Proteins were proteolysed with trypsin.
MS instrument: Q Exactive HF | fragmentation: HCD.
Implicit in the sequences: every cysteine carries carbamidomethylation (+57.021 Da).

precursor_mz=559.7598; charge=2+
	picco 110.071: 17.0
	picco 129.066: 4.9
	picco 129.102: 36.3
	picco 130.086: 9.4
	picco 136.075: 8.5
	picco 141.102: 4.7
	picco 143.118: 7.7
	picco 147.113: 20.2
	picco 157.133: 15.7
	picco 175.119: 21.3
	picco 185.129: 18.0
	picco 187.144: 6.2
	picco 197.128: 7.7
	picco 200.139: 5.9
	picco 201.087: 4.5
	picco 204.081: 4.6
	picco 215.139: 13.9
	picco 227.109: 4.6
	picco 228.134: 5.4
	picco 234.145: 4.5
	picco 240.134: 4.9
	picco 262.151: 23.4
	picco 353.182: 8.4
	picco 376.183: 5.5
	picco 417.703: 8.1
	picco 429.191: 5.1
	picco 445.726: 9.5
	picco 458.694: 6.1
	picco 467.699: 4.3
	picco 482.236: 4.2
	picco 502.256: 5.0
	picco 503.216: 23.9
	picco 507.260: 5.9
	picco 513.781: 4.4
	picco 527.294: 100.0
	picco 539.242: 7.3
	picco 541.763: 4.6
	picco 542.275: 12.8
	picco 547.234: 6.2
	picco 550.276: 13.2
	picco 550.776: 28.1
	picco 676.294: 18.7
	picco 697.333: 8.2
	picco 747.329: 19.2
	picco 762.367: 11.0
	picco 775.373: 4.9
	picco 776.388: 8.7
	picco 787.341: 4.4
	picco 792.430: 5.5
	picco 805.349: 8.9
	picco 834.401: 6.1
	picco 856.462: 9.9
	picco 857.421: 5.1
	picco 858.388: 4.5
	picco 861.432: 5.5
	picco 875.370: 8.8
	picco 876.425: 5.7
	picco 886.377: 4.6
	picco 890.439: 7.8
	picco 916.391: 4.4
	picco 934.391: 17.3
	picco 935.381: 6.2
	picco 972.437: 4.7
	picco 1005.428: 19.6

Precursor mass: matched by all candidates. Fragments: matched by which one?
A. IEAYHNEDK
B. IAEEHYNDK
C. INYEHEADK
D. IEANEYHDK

IAEEHYNDK, candidate B. In terms of matched b and y ions, the counts are 5 for A, 10 for B, 5 for C and 5 for D.

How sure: 99%
Fragment ions: 129.10 (y_1-H2O), 503.22 (y_8^2), 147.11 (y_1), 1005.43 (y_8), 185.13 (b_2), 934.39 (y_7), 110.07 (H immonium), 157.13 (a_2), 130.09 (y_1-NH3), 805.35 (y_6), 136.08 (Y immonium), 539.24 (y_4), 458.69 (y_7-H2O^2), 376.18 (y_3), 429.19 (b_7^2), 787.34 (y_6-H2O), 467.70 (y_7^2)